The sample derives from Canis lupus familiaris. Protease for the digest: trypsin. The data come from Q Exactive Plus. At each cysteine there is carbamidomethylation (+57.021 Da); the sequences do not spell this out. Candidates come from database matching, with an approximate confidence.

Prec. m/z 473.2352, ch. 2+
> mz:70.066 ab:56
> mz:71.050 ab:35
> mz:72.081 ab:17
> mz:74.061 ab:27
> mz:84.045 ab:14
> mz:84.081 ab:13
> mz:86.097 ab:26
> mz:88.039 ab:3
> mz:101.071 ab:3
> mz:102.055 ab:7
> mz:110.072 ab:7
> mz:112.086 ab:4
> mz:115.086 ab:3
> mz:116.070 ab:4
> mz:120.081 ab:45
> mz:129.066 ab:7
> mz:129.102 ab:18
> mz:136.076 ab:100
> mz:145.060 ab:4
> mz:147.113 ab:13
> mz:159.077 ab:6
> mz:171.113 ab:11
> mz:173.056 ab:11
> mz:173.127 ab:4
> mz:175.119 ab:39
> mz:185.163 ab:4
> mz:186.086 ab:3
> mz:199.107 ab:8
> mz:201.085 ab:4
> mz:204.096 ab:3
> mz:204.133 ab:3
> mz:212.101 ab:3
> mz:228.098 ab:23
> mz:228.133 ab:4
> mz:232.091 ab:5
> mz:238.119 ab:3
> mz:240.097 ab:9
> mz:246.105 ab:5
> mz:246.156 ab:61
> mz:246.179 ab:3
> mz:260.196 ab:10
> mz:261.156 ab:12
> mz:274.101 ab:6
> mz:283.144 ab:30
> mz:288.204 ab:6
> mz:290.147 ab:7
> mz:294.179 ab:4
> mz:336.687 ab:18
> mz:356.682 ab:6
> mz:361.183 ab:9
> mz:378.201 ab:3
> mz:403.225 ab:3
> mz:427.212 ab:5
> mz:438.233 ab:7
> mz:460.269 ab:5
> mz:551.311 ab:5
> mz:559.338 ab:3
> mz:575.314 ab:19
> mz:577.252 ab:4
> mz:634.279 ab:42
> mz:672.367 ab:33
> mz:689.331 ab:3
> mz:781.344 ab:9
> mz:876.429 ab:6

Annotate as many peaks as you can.
175.119: y1, 246.156: y2, 361.183: y3, 575.314: y5, 672.367: y6, 336.687: y6^2+, 173.056: b2, 274.101: b3, 88.039: a1, 145.060: a2, 246.105: a3, 70.066: P immonium, 74.061: T immonium, 86.097: L/I immonium, 112.086: R-NH3 immonium

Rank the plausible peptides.
DGTPTIDAR - 95%

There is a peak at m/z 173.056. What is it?
For m/z 173.056, the assignment is b2: the first 2 residues (DG), charge 1+.

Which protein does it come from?
Transforming growth factor-beta-induced protein ig-h3 (TGFBI, A0A8I3P2C5), residues 566 to 574; number of other genes with the same peptide: 1.

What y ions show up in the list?
y1, y2, y3, y5 and y6.